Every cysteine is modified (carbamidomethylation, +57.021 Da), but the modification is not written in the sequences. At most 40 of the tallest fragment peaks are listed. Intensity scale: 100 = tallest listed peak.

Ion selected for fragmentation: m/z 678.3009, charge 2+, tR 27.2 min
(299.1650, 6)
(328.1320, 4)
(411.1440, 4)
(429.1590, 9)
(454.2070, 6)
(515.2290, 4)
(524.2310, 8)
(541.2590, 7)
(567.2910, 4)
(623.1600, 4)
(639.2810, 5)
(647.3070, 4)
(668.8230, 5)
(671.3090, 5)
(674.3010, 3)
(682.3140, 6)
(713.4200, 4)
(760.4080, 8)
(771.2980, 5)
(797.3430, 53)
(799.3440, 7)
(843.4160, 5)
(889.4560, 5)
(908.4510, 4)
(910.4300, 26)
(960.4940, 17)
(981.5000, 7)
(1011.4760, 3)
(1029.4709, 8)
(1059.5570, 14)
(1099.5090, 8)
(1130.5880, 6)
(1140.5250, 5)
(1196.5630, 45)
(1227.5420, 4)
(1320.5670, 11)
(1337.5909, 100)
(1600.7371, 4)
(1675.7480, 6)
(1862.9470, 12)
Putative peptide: QSETIDDLCFK - secure
Elemental formula: C57H90N14O22S
Monoisotopic mass: 1354.6075 Da
Precursor mass error: -14.9 ppm
Cleavages seen: 8 of 10
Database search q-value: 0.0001
Source protein: Fumarylacetoacetase-like C-terminal domain-containing protein (PDIGIT_LOCUS9109, A0A9W4XPI0)
Neutral mass: 1354.587 Da
Peak assignments: 429.1590 is b(4)-NH3; 454.2070 is y(3); 541.2590 is b(5)-H2O; 567.2910 is y(4); 674.3010 is b(6); 682.3140 is y(5); 771.2980 is b(7)-H2O; 797.3430 is y(6); 910.4300 is y(7); 1011.4760 is y(8); 1140.5250 is y(9); 1227.5420 is y(10)

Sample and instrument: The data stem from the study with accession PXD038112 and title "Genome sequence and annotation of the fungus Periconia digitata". This one is from Periconia digitata. Conditions of this sample: strain: Y3 (CNCM I-4278); material: mycelium. Peptides were produced with trypsin as the protease. The instrument used was timsTOF Pro.